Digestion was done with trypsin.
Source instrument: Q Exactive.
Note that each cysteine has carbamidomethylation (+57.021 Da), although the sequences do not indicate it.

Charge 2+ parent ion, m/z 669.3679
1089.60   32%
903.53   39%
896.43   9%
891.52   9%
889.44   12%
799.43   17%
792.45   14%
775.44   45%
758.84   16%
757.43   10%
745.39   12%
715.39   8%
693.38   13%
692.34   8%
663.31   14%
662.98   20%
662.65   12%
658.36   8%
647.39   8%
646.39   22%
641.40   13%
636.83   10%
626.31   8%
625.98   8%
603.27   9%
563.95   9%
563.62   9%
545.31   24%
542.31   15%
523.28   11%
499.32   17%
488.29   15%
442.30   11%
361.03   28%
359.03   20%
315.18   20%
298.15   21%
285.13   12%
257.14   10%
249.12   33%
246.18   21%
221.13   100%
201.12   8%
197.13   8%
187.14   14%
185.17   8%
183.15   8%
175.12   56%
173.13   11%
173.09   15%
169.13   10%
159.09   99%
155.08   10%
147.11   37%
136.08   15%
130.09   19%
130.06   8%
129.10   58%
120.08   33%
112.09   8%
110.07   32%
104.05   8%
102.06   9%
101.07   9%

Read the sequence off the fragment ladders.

The 2+ precursor at m/z 669.3679 corresponds to a neutral mass of 1336.721 Da.

The y ladder begins at 19.018 (water plus a proton) and is read from the C-terminus:
y1 147.11: +128.09 = K
y2 246.18: +99.07 = V
y4 442.30: +196.12 = possibly P + V
y5 499.32: +57.02 = G
y6 646.39: +147.07 = F
y7 775.44: +129.05 = E
y8 903.53: +128.09 = K
y9 1089.60: +186.07 = W
Taking the last y ion from MH+ leaves 248.13 = possibly F + T

Reading from the N-terminal end, the b series starts at a proton (1.007):
b2 249.12: +248.11 = possibly F + T
b 692.34: +443.22 = unidentified residues
b 896.43: +204.09 = possibly F + G

Combined: <248.11>WKEFG<196.12>VK. These steps give only the mass of each gap.

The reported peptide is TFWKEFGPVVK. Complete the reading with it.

TF weighs 248.116, for the gap of 248.11.
PV weighs 196.121, for the gap of 196.12.
The peptide's calculated mass is 1336.718 Da.

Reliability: 99%
Fragment assignments: 221.13 a2, 159.09 imm. W, 129.10 y1-H2O, 775.44 y7, 903.53 y8, 147.11 y1, 249.12 b2, 120.08 imm. F, 1089.60 y9, 545.31 y9²⁺, 646.39 y6, 246.18 y2, 315.18 int. WK, 130.09 y1-NH3, 499.32 y5, 442.30 y4, 757.43 y7-H2O, 155.08 int. GP, 169.13 int. PV-CO, 102.06 imm. E, 896.43 b7, 692.34 b5, 197.13 int. PV